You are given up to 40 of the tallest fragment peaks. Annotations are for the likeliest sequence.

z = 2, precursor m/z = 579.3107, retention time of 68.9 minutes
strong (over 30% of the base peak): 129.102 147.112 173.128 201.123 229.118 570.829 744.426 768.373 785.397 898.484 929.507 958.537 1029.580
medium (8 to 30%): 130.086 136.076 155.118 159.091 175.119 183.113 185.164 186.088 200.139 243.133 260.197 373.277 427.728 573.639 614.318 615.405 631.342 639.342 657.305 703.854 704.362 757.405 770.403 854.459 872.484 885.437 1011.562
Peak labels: y1-H2O = 129.102, y1-NH3 = 130.086, y1 = 147.112, a2 = 201.123, b2 = 229.118, y2 = 260.197, y5-NH3 = 614.318, y5 = 631.342, y6 = 744.426, y7 = 872.484, y8 = 929.507
Hits:
#1 DLGQLQENLK (0.99)
Modifications: none
Formula: C49H84N14O18
Explained intensity: 43%
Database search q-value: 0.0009
Observed mass: 1156.607 Da
Order not shown by the fragments: D1-L2, Q6-N8

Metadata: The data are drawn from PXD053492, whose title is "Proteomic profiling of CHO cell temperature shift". Source species: Cricetulus griseus. Conditions of this sample: strain: CHO-K1 (monoclonal antibody producing); material: cells; medium: SFM-II; treatment: temperature shift to 31 °C. Enzymatic digestion was performed using trypsin. Data were collected with HCD fragmentation on Orbitrap Eclipse.